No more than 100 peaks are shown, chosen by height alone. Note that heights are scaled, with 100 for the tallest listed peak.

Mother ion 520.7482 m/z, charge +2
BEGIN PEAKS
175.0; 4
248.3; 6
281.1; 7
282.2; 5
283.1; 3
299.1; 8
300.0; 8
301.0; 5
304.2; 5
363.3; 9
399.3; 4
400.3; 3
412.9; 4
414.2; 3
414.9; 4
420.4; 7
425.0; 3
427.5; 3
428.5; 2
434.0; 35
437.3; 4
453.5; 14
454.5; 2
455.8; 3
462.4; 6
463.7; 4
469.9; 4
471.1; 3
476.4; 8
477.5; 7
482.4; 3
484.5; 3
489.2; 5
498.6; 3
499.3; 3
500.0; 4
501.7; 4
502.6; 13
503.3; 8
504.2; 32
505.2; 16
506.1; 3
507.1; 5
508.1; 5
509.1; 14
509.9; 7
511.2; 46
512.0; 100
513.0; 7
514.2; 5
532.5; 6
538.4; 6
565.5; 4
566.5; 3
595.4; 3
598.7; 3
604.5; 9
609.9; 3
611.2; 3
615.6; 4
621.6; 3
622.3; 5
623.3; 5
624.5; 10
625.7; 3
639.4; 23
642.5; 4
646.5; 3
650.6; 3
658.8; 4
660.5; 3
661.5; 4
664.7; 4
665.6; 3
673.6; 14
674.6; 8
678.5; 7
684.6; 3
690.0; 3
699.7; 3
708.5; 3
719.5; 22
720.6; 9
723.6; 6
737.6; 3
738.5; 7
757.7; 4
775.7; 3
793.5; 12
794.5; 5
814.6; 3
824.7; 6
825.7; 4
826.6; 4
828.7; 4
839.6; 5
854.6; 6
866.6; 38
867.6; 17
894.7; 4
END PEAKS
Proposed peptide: SSFDQLDTK (very strong)
PTMs: none | Precursor error: -0.3 ppm | Cleavages seen: 6 of 8 | Measured neutral mass: 1039.482 Da | Stretches of unproven order: T8-K9
Explained peaks: y2 at 248.3 | y3 at 363.3 | y7^2 at 434.0 | b4 at 437.3 | y4 at 476.4 | p-H2O^2 at 512.0 | y5 at 604.5 | b6-H2O at 660.5 | y6 at 719.5 | y6 iso1 at 720.6 | b7 at 793.5 | b7 iso1 at 794.5 | y7 at 866.6 | y7 iso1 at 867.6

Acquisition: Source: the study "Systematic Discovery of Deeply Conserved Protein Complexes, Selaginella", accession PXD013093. Organism: Selaginella moellendorffii. Conditions of this sample: run type: fraction series; material: green tissue; extract: native protein extract, size exclusion chromatography; fraction: SEC fraction 20. Protein digestion was performed with trypsin. Mass spectrometer used: Orbitrap Fusion Lumos. Expect fragment mass errors of up to 0.5 m/z.